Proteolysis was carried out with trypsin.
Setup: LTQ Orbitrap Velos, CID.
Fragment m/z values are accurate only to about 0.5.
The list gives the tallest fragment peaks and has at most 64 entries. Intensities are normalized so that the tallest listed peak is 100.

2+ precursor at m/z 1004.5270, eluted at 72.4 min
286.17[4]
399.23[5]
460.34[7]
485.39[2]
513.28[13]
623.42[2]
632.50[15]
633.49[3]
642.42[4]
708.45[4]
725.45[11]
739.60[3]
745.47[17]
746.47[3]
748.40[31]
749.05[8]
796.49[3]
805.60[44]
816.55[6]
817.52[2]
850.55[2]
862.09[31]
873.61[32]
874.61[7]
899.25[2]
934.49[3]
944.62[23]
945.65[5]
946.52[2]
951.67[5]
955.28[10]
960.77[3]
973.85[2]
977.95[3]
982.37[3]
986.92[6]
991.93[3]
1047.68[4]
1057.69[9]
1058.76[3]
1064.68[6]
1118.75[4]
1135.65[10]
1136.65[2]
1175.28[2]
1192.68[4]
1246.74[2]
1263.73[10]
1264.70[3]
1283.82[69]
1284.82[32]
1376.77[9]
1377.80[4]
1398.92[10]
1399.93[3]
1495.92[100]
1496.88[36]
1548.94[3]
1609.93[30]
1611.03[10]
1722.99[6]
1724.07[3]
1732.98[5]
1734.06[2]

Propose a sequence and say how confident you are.
1. VWINPDPELAGALGDAITR (confidence 0.99)

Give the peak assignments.
b2 at 286.17; b3 at 399.23; y4 at 460.34; a4 at 485.39; b4 at 513.28; y6 at 632.50; y6 isotope at 633.49; y13++ at 642.42; b6-NH3 at 708.45; b6 at 725.45; y7 at 745.47; y7 isotope at 746.47; y15++ at 748.40; y16-H2O++ at 796.49; y16++ at 805.60; y8 at 816.55; y8 isotope at 817.52; y17++ at 862.09; y9 at 873.61; y9 isotope at 874.61; b8-NH3 at 934.49; y10 at 944.62; y10 isotope at 945.65; b8 at 951.67; y18++ at 955.28; b9-NH3 at 1047.68; y11 at 1057.69; y11 isotope at 1058.76; b9 at 1064.68; b10-NH3 at 1118.75; b10 at 1135.65; b10 isotope at 1136.65; b11 at 1192.68; b12-NH3 at 1246.74; b12 at 1263.73; b12 isotope at 1264.70; y13 at 1283.82; y13 isotope at 1284.82; b13 at 1376.77; b13 isotope at 1377.80; y14 at 1398.92; y14 isotope at 1399.93; y15 at 1495.92; y15 isotope at 1496.88; b15 at 1548.94; y16 at 1609.93; y16 isotope at 1611.03; y17 at 1722.99; y17 isotope at 1724.07; b17 at 1732.98; b17 isotope at 1734.06

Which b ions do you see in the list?
b2, b3, b4, b6, b8, b9, b10, b11, b12, b13, b15 and b17.

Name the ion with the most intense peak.
That's y15 at m/z 1495.92, in other words the last 15 residues (PDPELAGALGDAITR), charge 1+.